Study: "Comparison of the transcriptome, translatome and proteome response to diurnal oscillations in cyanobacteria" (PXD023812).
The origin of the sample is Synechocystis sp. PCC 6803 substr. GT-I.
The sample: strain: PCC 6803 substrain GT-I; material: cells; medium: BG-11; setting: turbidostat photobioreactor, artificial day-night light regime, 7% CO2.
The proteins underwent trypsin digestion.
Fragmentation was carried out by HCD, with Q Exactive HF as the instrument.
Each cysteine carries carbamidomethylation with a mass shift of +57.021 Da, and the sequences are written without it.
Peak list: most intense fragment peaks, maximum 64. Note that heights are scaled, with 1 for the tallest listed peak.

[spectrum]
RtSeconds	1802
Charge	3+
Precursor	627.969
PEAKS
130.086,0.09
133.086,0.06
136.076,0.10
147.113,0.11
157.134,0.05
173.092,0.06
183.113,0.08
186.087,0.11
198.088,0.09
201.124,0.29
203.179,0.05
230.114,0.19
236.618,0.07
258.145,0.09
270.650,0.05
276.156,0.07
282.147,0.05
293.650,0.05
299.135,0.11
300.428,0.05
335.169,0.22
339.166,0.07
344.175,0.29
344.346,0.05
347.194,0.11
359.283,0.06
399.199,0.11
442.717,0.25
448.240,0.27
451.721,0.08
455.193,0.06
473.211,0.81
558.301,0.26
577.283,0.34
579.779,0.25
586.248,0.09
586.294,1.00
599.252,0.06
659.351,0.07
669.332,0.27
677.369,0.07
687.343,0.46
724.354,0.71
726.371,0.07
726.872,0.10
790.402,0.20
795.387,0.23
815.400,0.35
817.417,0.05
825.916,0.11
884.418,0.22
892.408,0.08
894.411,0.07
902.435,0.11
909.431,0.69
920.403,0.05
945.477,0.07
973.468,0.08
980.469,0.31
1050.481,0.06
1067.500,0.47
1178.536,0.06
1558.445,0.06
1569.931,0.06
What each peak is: 130.086 y1-NH3, 147.113 y1, 173.092 internal TA, 183.113 internal SI-H2O, 186.087 internal AN, 201.124 internal SI, 230.114 internal TQ, 258.145 y2-H2O, 276.156 y2, 293.650 b5^2, 335.169 b6-H2O^2, 344.175 b6^2, 347.194 y3, 399.199 b7-H2O^2, 442.717 b8-H2O^2, 448.240 y4, 451.721 b8^2, 473.211 b4, 558.301 a5, 577.283 y5, 579.779 b11^2, 586.294 b5, 659.351 a6, 669.332 b6-H2O, 687.343 b6, 724.354 y6, 795.387 y7, 815.400 b7, 884.418 b8-H2O, 892.408 y8-NH3, 902.435 b8, 909.431 y8, 945.477 a9, 973.468 b9, 980.469 y9, 1050.481 y10-NH3, 1067.500 y10, 1178.536 y11-NH3
Potential peptides:
  RDNSITQSANAFETAEK (confidence 0.99)
PTMs: none | Matched intensity: 83% | Cleavages seen: 13 of 16 | Residues whose order the peaks leave open: R1-S4